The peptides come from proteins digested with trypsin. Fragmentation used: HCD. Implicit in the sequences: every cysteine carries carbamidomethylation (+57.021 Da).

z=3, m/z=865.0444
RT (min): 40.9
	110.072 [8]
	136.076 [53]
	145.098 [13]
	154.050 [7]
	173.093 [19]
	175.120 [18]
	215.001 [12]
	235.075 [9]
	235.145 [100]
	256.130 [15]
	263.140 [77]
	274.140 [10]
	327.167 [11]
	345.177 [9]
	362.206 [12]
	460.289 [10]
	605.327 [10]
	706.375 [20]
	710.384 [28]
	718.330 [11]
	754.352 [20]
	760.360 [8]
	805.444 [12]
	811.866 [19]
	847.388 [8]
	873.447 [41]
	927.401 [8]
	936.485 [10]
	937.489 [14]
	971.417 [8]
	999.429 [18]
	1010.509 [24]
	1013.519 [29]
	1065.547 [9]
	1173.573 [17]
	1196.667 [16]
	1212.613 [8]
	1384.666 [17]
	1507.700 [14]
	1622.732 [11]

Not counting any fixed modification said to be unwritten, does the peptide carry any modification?
Yes. The peptide carries the following: oxidation on M5 and deamidation on N10.

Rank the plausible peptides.
1. YVVSM[+15.9949]GSCAN[+0.9840]GGGYYHYSYSVVR | 99%

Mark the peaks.
175.120 -> y1 +R | 460.289 -> y4 +SVV | 710.384 -> y6 +SY | 873.447 -> y7 +Y | 1010.509 -> y8 +H | 1173.573 -> y9 +Y | 1507.700 -> y13 | 754.352 -> y13^2 | 1622.732 -> y14 +N[+0.9840] | 811.866 -> y14^2 | 847.388 -> y15^2 +A | 927.401 -> y16^2 +C | 999.429 -> y18^2 +GS | 263.140 -> b2 +YV | 362.206 -> b3 +V | 235.145 -> a2 | 235.075 -> int. SM[+15.9949] | 110.072 -> H immonium | 136.076 -> Y immonium